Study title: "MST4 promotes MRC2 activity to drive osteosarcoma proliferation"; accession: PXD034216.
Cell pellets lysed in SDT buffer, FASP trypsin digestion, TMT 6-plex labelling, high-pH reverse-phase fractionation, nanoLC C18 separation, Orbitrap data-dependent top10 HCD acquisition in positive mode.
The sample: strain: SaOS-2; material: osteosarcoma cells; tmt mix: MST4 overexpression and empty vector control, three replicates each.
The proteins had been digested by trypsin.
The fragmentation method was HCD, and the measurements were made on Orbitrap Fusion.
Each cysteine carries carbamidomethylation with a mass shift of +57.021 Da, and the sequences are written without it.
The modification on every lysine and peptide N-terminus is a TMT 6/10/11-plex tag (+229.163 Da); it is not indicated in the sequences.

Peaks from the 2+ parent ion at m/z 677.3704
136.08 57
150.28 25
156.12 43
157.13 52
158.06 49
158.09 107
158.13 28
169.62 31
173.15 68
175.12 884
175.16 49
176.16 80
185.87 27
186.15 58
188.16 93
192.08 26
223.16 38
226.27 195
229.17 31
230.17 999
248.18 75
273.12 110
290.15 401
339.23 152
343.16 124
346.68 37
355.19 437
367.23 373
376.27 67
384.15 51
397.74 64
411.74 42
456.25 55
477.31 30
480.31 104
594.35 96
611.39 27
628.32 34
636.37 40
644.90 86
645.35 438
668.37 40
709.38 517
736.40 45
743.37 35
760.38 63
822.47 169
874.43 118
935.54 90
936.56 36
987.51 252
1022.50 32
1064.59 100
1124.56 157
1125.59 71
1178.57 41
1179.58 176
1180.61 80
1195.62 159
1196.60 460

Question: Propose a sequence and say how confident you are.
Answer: HLNDLLEDR (prob. 0.99)

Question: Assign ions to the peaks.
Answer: 158.09 = y1-NH3 | 175.12 = y1 | 230.17 = intact tag | 273.12 = y2-NH3 | 290.15 = y2 | 339.23 = a1 | 343.16 = internal-LND | 346.68 = b4-NH3²⁺ | 355.19 = b4²⁺ | 367.23 = b1 | 411.74 = b5²⁺ | 456.25 = internal-LNDL | 480.31 = b2 | 594.35 = b3 | 628.32 = y5-NH3 | 645.35 = y5 | 668.37 = p-H2O²⁺ | 709.38 = b4 | 743.37 = y6-NH3 | 760.38 = y6 | 822.47 = b5 | 874.43 = y7 | 935.54 = b6 | 987.51 = y8 | 1064.59 = b7

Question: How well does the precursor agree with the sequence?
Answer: The error is +0.8 ppm, given a calculated m/z of 677.3698.

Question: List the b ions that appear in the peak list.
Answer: b1, b2, b3, b4, b5, b6 and b7.

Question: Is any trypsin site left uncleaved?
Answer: None.

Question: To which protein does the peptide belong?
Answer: Chromosome-associated kinesin KIF4A (KIF4A, O95239), residues 763 to 771 (shared; other genes: 1).